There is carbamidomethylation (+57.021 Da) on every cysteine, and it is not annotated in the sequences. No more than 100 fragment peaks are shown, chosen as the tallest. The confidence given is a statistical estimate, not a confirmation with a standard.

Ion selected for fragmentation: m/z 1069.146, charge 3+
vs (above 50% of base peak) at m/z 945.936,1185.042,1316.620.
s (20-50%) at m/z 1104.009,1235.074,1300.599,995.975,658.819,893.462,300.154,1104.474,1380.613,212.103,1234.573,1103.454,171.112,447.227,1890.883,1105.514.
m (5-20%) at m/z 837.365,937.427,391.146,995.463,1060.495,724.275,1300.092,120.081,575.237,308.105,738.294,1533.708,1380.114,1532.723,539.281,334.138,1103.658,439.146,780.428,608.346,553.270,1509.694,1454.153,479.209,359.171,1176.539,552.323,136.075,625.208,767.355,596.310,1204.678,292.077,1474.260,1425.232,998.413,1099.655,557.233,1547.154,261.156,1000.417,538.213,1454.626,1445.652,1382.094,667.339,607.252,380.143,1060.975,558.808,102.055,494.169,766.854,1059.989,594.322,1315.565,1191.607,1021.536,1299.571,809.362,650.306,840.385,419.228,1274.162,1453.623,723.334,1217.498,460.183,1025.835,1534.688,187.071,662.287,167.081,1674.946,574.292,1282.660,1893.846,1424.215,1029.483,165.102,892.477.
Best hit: IGEFCMVYSEVPNFSEPNPDYRGQQNK 0.99
PTMs: only the fixed ones
Formula: C140H205N37O46S2
Monoisotopic mass: 3204.4281 Da
From protein: SOSS complex subunit B2 (NABP1, Q96AH0)
Protein positions: 99-125
Species: Homo sapiens
Neutral mass: 3204.416 Da
Order not shown by the fragments: I1-G2, P12-N13, P17-N18, P19-D20, Y21-R22, G23-Q25, N26-K27
Annotation: imm E (102.055); imm F (120.081); imm Y (136.075); b_2 (171.112); internal-GE (187.071); internal-PN (212.103); y_2 (261.156); internal-CM (292.077); b_3 (300.154); internal-FC (308.105); internal-GEF (334.138); internal-PNF (359.171); internal-YSE (380.143); internal-CMV (391.146); a_4 (419.228); internal-FCM (439.146); b_4 (447.227); internal-VYSE (479.209); internal-GEFC (494.169); internal-FCMV (538.213); y_9²⁺ (553.270); y_5 (574.292); b_5 (607.252); y_11-NH3²⁺ (650.306); y_11²⁺ (658.819); y_12²⁺ (723.334); b_6 (738.294); y_13²⁺ (766.854); y_13²⁺ isotope (767.355); a_7 (809.362); b_7 (837.365); y_14²⁺ (840.385); y_7 (893.462); y_16-NH3²⁺ (937.427); y_16²⁺ (945.936); y_17²⁺ (995.463); b_8 (1000.417); y_18²⁺ (1059.989); y_18²⁺ isotope (1060.495); y_20-NH3²⁺ (1176.539); y_20²⁺ (1185.042); y_21²⁺ (1234.573); y_21²⁺ isotope (1235.074); y_22²⁺ (1300.092); y_22²⁺ isotope (1300.599); b_11 (1315.565); y_11 (1316.620); y_23²⁺ (1380.114); y_23²⁺ isotope (1380.613); y_12 (1445.652); y_24²⁺ (1453.623); y_13 (1532.723); y_16 (1890.883)

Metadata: Organism(s): Homo sapiens. Sample details: extract: whole proteome; method: triplex SILAC (light/medium/heavy), basic reversed-phase fractionation, Q Exactive; silac mix: light lenalidomide 1 uM, medium lenalidomide 10 uM, heavy DMSO; fraction: 12. The protein sample was treated with trypsin for digestion. Fragmented by HCD.